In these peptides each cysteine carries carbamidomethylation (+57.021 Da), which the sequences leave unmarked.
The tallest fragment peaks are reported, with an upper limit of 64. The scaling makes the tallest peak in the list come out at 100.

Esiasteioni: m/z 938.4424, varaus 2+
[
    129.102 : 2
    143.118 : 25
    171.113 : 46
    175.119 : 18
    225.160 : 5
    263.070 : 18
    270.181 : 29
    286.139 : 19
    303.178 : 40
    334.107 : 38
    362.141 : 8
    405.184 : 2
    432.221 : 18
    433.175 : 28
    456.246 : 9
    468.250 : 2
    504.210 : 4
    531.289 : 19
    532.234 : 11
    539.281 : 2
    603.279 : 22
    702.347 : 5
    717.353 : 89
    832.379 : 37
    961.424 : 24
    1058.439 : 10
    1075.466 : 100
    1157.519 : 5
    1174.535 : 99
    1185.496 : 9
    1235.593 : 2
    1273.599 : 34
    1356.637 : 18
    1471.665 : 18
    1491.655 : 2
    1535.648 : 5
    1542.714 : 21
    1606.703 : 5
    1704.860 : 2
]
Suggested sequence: AVVADM[Oxidation]VVNEDGEVEQR (confidence 99%)
Theoretical neutral mass: 1874.8680 Da
Mass error: +1.2 ppm
Share of listed intensity explained: 94%
Bond coverage: 13 of 16
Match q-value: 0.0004
Taxon: Leishmania mexicana
Observed mass: 1874.870 Da
Identified fragments:
143.118 → a(2)+
171.113 → b(2)+
175.119 → y(1)+
263.070 → int(DM[Oxidation])
270.181 → b(3)+
286.139 → int(VAD)
303.178 → y(2)+
334.107 → int(ADM[Oxidation])
362.141 → int(DM[Oxidation]V)
432.221 → y(3)+
433.175 → int(VADM[Oxidation])
456.246 → b(5)+
531.289 → y(4)+
539.281 → b(6)-CH4SO+
603.279 → b(6)+
702.347 → b(7)+
717.353 → y(6)+
832.379 → y(7)+
961.424 → y(8)+
1058.439 → y(9)-NH3+
1075.466 → y(9)+
1174.535 → y(10)+
1273.599 → y(11)+
1356.637 → y(12)-CH4SO+
1471.665 → y(13)-CH4SO+
1542.714 → y(14)-CH4SO+
1606.703 → y(14)+

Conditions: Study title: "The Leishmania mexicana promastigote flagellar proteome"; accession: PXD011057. The sample comes from Leishmania mexicana MHOM/GT/2001/U1103. The sample: run type: fraction series; time: promastigote stage; material: deflagellated cell bodies; extract: detergent-soluble (1% octylglucoside supernatant); fraction: gel slice 3. Proteolysis: trypsin. The mass spectrometer was Q Exactive.